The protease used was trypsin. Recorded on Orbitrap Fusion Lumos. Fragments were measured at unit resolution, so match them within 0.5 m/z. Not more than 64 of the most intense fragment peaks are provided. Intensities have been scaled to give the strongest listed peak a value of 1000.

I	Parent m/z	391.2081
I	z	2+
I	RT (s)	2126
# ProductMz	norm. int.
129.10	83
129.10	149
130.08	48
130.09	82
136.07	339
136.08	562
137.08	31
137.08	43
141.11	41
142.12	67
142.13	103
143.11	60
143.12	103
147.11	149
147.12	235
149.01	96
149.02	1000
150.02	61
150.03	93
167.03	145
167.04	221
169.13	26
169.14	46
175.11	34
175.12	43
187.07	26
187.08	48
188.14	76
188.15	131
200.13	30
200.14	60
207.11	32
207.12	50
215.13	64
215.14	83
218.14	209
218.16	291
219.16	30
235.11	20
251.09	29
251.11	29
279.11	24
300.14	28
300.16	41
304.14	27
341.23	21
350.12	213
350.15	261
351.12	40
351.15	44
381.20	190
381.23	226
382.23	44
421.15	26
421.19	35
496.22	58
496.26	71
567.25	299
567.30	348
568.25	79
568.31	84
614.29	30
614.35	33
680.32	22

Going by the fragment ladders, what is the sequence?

With a charge of 2+, the precursor at m/z 391.2081 amounts to 780.402 Da as a neutral molecule.

Take water plus a proton (19.018) as the start and read the y series from the C-terminus:
y1 147.12: +128.10 = K/Q
y2 218.16: +71.04 = A
y3 381.23: +163.07 = Y
y4 496.26: +115.03 = D
y5 567.30: +71.04 = A
y6 680.32: +113.02 = L/I
From the last y ion up to MH+: 101.09 = T

Assigned peptide TIADYAK, theoretical mass 780.402 Da. The mass differences alone cannot distinguish L from I or K from Q.

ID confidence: 99%
Ions assigned:
y(1) 147.12
y(2) 218.16
y(3) 381.23
y(4) 496.26
y(5) 567.30
y(6) 680.32
b(2) 215.14
y(1)-H2O 129.10
y(2)-H2O 200.14
a(2) 187.08
Imm-Y 136.08
y(5) isotope 568.25